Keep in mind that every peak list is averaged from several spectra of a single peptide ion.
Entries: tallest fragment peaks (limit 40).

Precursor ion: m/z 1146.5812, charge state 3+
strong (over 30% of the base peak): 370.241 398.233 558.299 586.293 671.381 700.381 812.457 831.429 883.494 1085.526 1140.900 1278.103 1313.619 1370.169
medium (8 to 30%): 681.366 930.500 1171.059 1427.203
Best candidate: LAGGVGMILANTEESGEELIADSHLVPATMVGQK (prob. 60%)
Peaks accounted for:
370.24 a5
398.23 b5
558.30 a7
586.29 b7
681.37 b8-H2O
812.46 b9
831.43 y8
883.49 b10
930.50 y9
1140.90 p-NH3^3
1278.10 y24^2
1313.62 y25^2
1370.17 y26^2

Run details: The origin of the sample is Zea mays. Fragmented by CID.